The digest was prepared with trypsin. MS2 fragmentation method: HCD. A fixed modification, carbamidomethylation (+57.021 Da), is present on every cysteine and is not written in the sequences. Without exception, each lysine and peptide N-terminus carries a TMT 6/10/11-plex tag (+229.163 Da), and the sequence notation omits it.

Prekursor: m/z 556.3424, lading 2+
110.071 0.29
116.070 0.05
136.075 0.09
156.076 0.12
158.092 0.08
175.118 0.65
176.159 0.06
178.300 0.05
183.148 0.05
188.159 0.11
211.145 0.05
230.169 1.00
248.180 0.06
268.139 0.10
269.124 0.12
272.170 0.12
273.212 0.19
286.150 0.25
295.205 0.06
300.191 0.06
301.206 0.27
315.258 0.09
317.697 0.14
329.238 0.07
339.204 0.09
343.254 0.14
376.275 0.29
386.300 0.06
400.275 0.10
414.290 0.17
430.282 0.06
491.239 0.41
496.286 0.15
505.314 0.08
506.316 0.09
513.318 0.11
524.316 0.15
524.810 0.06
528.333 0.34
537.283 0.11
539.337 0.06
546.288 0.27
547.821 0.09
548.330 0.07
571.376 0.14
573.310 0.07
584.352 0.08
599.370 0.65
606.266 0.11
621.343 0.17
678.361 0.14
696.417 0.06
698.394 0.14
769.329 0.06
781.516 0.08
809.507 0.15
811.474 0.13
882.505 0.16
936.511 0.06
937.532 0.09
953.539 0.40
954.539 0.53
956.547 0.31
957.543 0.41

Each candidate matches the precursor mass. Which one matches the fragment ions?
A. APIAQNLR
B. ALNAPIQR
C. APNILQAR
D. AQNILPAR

B

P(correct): 99%
Ion assignments: 175.118 is y1; 513.318 is y4; 584.352 is y5; 698.394 is y6; 811.474 is y7; 301.206 is b1; 414.290 is b2; 528.333 is b3; 599.370 is b4; 696.417 is b5; 809.507 is b6; 158.092 is y1-NH3; 286.150 is y2-NH3; 496.286 is y4-NH3; 273.212 is a1; 571.376 is a4; 781.516 is a6; 339.204 is PIQ internal; 230.169 is cleaved tag